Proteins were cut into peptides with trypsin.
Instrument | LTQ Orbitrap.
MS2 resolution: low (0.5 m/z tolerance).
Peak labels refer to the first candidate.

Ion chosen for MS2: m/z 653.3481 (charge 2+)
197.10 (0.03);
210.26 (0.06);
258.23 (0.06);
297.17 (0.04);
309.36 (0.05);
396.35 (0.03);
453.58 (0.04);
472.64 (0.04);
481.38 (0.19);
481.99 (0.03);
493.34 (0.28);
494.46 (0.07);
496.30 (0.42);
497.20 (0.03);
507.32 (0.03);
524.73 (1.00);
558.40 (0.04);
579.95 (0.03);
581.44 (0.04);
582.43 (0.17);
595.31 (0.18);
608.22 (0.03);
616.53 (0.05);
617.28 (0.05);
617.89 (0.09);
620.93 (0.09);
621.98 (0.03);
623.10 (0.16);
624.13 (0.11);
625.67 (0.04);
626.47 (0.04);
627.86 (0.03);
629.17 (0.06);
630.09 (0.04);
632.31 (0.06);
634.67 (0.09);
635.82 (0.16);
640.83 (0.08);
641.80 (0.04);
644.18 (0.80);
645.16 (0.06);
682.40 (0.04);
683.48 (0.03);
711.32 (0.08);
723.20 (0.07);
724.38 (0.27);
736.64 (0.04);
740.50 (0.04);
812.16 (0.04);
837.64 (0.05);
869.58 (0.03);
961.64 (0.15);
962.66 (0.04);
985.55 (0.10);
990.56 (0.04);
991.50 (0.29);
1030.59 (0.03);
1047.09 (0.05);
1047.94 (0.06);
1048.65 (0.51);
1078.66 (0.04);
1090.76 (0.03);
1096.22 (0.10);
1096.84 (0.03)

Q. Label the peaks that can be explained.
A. 210.26 is y2 | 258.23 is b2 | 297.17 is b3-18 | 309.36 is y3 | 496.30 is y10^2+ | 524.73 is y11^2+ | 582.43 is b6 | 595.31 is y6 | 617.89 is y12^2+ | 644.18 is prec-18^2+ | 711.32 is b7 | 724.38 is y7 | 869.58 is b9 | 991.50 is y10 | 1030.59 is y11-18 | 1048.65 is y11 | 1078.66 is b11-18

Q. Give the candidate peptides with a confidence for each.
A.
- AWGPGLETGQVGK(+6) | 99%

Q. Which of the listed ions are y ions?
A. y2, y3, y6, y7, y10, y11 and y12.